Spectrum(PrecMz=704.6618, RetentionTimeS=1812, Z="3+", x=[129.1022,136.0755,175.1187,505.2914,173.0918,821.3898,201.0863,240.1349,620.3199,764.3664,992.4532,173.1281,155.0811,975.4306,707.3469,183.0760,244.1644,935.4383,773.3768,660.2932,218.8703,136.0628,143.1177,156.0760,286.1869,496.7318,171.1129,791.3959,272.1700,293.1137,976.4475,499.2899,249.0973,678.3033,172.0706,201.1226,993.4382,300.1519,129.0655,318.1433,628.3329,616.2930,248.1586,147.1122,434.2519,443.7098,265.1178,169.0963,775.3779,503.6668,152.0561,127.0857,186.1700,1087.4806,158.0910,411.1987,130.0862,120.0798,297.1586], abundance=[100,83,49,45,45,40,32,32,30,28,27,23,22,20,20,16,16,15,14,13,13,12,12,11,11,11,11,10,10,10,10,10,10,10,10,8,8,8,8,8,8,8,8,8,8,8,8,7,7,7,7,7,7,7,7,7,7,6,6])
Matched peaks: 175.1187 (y(1)), 434.2519 (y(3)), 505.2914 (y(4)), 620.3199 (y(5)), 707.3469 (y(6)), 764.3664 (y(7)), 821.3898 (y(8)), 411.1987 (y(8)++), 935.4383 (y(9)), 992.4532 (y(10)), 496.7318 (y(10)++), 201.0863 (b(2)), 678.3033 (b(6)), 791.3959 (b(7)), 158.0910 (y(1)-NH3), 286.1869 (y(2)-NH3), 975.4306 (y(10)-NH3), 183.0760 (b(2)-H2O), 660.2932 (b(6)-H2O), 773.3768 (b(7)-H2O), 173.0918 (a(2)), 143.1177 (int GI-CO), 171.1129 (int GI), 172.0706 (int GN), 265.1178 (int YE-CO), 293.1137 (int YE), 300.1519 (int GIE), 136.0755 (Y immonium)
Possible identities:
#1 EAYEKGIEAEGNGGSDAMKR	99%
Mods: none
Molecular formula: C86H138N26O34S
Precursor error: +2.2 ppm
Explained intensity: 59%
Backbone bonds with an ion: 12 of 19
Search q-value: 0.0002
Precursor neutral mass: 2110.964 Da

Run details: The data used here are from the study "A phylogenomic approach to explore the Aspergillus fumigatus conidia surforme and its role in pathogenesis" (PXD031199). Sample details: material: conidial surface peptides (trypsin shaving); medium: potato dextrose agar. Proteolytic enzyme: trypsin. What were the spectra measured on? Q Exactive HF.